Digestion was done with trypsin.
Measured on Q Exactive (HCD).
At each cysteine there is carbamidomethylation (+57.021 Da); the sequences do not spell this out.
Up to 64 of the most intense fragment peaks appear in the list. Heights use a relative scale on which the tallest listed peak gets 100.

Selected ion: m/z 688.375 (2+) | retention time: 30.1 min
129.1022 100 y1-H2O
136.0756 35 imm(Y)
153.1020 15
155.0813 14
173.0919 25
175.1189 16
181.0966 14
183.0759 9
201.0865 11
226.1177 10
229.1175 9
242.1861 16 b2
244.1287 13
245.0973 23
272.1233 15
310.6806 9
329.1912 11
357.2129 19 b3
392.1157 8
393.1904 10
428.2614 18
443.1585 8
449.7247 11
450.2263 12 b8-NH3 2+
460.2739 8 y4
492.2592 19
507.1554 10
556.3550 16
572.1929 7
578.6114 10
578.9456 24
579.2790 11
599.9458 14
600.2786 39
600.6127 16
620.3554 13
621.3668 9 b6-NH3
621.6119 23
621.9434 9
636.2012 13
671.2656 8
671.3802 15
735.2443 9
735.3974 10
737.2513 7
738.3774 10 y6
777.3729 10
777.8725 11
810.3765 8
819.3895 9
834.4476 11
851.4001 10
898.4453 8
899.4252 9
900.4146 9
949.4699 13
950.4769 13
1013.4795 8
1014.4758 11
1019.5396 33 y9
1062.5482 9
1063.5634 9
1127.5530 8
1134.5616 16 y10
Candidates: {"LKDPALYDEALK": "90%"}
Modifications: none
Theoretical neutral mass: 1374.7395 Da
Share of listed intensity explained: 28%
Observed mass: 1374.735 Da